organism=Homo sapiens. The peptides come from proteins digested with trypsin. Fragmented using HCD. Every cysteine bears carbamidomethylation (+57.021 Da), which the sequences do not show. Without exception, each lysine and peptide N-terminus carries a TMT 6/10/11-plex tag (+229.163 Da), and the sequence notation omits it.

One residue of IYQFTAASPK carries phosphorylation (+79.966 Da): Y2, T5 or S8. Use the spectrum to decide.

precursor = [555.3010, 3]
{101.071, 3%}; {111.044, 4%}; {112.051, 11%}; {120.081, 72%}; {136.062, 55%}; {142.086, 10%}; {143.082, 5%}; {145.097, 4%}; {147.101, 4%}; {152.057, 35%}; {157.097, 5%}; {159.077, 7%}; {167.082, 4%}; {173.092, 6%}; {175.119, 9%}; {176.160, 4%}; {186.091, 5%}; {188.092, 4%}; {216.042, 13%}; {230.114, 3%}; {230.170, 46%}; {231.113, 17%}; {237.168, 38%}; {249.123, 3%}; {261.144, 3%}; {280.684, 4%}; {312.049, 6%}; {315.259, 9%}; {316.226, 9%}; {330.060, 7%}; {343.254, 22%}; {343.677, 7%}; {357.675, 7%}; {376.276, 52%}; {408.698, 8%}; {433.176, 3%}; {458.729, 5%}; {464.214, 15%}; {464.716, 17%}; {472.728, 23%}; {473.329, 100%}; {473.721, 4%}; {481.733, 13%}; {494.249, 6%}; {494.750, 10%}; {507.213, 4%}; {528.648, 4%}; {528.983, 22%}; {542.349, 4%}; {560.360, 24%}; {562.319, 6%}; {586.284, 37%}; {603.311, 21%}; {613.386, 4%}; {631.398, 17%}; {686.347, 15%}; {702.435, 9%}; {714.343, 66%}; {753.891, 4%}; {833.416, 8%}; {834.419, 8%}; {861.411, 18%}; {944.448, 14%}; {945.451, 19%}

Checked against b2 at 586.284, b3 at 714.343 and b4 at 861.411: Y2 fits, no fit for T5. What is seen for y3 at 560.360, b2 at 586.284 and b3 at 714.343 fits Y2 and does not fit S8. Site assignment: Y2 (IY(ph)QFTAASPK).

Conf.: 0.99
Ion assignments:
  376.276 y1
  473.329 y2
  237.168 y2++
  560.360 y3
  280.684 y3++
  631.398 y4
  702.435 y5
  343.254 b1
  586.284 b2
  714.343 b3
  861.411 b4
  542.349 y3-H2O
  613.386 y4-H2O
  944.448 b5-H2O
  315.259 a1
  686.347 a3
  833.416 a4
  143.082 int(AA)
  145.097 int(TA-CO)
  159.077 int(AS)
  173.092 int(TA)
  230.114 int(AAS)
  231.113 int(FT-H2O)
  249.123 int(FT)
  101.071 immonium Q
  120.081 immonium F
  216.042 immonium Y(ph)
  230.170 tag ion
  834.419 a4 isotope